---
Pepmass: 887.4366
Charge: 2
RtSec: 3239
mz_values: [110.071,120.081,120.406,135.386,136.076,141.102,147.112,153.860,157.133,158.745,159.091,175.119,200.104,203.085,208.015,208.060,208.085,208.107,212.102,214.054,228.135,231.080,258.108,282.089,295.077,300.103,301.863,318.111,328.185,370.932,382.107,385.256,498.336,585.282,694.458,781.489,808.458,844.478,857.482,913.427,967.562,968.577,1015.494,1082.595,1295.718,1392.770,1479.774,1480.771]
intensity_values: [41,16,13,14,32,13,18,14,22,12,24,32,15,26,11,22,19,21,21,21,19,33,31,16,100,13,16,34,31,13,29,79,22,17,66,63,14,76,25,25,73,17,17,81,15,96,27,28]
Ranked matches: {"M(+15.99)M(+15.99)SPNVDWSPVLPIR": 0.99}
PTMs: oxidation on M1 and oxidation on M2
Monoisotopic mass: 1772.8590 Da
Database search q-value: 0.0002
Measured neutral mass: 1772.859 Da
Assignments: 175.119 [y1], 385.256 [y3], 498.336 [y4], 694.458 [y6], 781.489 [y7], 967.562 [y8], 1082.595 [y9], 1295.718 [y11], 1392.770 [y12], 1479.774 [y13], 295.077 [b2], 382.107 [b3], 231.080 [b2-CH4SO], 318.111 [b3-CH4SO], 212.102 [int. PN], 159.091 [imm W], 1480.771 [y13 13C]

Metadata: The proteins underwent trypsin digestion. Instrument: Q Exactive (fragmentation by HCD).